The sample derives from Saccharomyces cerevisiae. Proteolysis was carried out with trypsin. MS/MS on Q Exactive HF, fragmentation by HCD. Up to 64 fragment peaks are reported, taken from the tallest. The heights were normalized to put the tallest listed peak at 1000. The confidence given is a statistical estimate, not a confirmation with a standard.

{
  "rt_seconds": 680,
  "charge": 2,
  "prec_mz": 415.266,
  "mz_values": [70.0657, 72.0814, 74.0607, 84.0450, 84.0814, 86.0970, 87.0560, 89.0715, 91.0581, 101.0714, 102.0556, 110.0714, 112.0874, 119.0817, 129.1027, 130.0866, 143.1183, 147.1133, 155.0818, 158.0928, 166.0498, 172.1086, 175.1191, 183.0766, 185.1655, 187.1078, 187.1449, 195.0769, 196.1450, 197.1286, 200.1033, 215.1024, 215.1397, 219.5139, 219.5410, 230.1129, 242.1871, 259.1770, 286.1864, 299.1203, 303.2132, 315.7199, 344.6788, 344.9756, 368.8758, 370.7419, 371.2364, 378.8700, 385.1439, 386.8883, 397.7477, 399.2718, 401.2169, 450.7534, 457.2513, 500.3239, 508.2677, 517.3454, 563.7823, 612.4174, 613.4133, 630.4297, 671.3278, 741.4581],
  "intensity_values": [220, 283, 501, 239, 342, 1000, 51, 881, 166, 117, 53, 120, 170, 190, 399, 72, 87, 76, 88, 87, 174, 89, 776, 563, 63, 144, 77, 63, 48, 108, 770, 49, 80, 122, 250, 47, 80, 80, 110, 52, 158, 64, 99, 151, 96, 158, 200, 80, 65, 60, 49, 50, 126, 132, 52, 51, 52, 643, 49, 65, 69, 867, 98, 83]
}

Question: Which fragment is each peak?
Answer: 175.12: y1, 303.21: y2, 517.35: y4, 259.18: y4(2+), 630.43: y5, 315.72: y5(2+), 200.10: b2, 158.09: y1-NH3, 286.19: y2-NH3, 399.27: y3-NH3, 500.32: y4-NH3, 612.42: y5-H2O, 741.46: y6-NH3, 370.74: y6-H2O(2+), 371.24: y6-NH3(2+), 183.08: b2-NH3, 172.11: a2, 187.14: internal LT-CO, 197.13: internal LT-H2O, 215.14: internal LT, 242.19: internal LK, 74.06: immonium T, 84.05: immonium Q-NH3, 84.08: immonium K-NH3, 86.10: immonium L/I, 101.07: immonium Q, 112.09: immonium R-NH3

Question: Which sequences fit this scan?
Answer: AQLTLKR
Estimated confidence: highly likely, 95%
Lower-ranked matches: none close

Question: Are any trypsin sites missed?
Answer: Yes; the enzyme missed 1, after K6.